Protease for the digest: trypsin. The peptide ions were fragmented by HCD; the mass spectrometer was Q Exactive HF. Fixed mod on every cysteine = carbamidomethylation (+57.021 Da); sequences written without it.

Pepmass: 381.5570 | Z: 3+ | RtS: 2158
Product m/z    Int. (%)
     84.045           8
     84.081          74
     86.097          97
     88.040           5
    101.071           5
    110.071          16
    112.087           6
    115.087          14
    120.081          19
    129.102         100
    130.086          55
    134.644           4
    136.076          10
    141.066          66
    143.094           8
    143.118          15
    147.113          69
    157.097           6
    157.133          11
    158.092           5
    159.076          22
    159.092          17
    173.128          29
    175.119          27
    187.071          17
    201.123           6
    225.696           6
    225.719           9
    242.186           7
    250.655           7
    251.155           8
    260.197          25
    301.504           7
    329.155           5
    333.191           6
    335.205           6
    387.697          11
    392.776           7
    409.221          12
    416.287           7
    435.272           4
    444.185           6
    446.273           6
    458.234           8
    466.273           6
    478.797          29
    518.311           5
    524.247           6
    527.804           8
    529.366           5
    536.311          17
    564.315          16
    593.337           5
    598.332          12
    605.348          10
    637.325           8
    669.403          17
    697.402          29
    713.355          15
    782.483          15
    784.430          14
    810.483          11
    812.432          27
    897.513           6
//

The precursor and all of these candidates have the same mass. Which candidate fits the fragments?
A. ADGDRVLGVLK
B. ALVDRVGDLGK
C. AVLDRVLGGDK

Chosen: A (ADGDRVLGVLK). Matched b and y ions stand at 8 for A, 2 for B and 2 for C.

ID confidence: 0.99
Marked peaks:
mz,ion
84.081,imm K-NH3
86.097,imm L/I
88.040,imm D
112.087,imm R-NH3
129.102,y1-H2O
130.086,y1-NH3
147.113,y1
159.076,a2
187.071,b2
242.186,y2-H2O
260.197,y2
329.155,int. GDR
392.776,y7++
416.287,y4
444.185,int. DGDR
478.797,y9++
527.804,y10-NH3++
529.366,y5
536.311,y10++